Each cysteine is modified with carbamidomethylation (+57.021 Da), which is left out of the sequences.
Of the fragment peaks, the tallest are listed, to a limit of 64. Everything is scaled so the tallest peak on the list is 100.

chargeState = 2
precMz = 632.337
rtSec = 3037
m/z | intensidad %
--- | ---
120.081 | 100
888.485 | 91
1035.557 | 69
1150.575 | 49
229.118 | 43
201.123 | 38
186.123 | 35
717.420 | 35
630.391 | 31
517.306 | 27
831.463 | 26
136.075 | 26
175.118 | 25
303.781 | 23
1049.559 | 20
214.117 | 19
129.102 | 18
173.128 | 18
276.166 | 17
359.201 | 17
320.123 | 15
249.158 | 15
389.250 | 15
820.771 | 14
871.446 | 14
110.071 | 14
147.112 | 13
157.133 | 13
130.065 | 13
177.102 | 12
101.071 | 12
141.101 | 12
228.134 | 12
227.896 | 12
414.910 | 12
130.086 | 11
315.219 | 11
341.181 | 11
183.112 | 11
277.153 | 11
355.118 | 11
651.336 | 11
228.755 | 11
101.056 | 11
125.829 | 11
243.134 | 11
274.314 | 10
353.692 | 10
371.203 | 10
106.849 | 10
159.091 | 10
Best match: IDFGNSLQITR
Posterior probability: 99%
Protein match: Uncharacterized protein LOC116294985 (LOC116294985, A0A6P8I0Y9)
Residues: 312-322
Precursor neutral mass: 1262.659 Da
Peptide ends: one end was not made by the enzyme
Order not shown by the fragments: none
Annotated peaks:
120.081 → imm F
888.485 → y8
1035.557 → y9
1150.575 → y10
229.118 → b2
201.123 → a2
717.420 → y6
630.391 → y5
517.306 → y4
831.463 → y7
175.118 → y1
276.166 → y2
320.123 → internal-DFG
389.250 → y3
101.071 → imm Q

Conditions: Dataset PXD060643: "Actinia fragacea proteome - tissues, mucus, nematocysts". Derived from Actinia fragacea. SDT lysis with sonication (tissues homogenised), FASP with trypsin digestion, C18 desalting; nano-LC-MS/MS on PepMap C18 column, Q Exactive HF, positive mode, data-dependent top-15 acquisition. Recorded for this sample: extract: SDT buffer protein extract, trypsin digest. The peptides result from digestion with trypsin. Spectra were acquired by HCD fragmentation; the instrument was Q Exactive HF.